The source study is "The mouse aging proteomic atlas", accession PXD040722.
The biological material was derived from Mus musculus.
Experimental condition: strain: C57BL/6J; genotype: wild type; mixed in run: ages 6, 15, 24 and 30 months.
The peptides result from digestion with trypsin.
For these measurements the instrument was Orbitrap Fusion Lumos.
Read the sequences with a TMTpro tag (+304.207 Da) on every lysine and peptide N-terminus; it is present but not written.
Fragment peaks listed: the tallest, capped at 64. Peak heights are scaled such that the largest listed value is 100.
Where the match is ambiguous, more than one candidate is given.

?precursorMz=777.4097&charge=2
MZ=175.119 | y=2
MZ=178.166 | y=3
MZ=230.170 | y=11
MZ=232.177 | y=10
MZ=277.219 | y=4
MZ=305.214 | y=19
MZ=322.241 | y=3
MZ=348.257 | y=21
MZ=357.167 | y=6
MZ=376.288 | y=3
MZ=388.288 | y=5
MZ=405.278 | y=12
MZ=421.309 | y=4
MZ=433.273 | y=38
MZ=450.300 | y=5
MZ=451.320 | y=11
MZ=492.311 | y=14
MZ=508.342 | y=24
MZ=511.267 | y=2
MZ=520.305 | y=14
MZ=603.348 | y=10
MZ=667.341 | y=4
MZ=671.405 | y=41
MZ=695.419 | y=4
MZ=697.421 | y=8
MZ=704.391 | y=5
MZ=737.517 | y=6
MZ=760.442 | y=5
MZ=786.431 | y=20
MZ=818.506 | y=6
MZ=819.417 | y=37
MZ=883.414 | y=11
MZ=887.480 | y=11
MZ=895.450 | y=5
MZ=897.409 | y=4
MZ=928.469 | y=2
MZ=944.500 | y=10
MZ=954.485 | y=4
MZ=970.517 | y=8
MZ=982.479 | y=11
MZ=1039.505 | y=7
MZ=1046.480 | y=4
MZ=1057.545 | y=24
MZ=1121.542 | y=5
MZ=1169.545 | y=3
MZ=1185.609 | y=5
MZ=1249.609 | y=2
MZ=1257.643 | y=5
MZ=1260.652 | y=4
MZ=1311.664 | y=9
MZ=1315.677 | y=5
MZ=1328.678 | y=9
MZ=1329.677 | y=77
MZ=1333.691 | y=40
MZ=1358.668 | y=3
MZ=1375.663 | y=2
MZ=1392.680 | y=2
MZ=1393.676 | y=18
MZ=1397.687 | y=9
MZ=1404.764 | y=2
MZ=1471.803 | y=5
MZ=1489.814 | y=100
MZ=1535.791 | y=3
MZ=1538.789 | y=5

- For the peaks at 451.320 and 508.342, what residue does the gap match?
  Spacing 57.022 -> glycine (G), residue mass 57.021.

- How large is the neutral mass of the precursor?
  Taking the proton mass 1.00728 off the m/z and then multiplying by 2 gives 1552.805 Da.

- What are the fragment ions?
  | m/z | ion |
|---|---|
| 451.320 | y1 +K |
| 508.342 | y2 +G |
| 671.405 | y3 +Y |
| 786.431 | y4 +D |
| 887.480 | y5 +T |
| 1121.542 | y7 +SM[Oxidation] |
| 433.273 | b1 +Q |
| 520.305 | b2 +S |
| 667.341 | b3 +M[Oxidation] |
| 883.414 | b5 +TD |
| 1046.480 | b6 +Y |
| 970.517 | y6-64 |
| 1057.545 | y7-64 |
| 704.391 | b4-64 |
| 819.417 | b5-64 |
| 982.479 | b6-64 |
| 1039.505 | b7-64 |
| 405.278 | a1 |
| 492.311 | a2 |
| 305.214 | cleaved tag |

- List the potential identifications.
  QSM[Oxidation]TDYGK
Certainty: 99%

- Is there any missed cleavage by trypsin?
  No missed cleavages.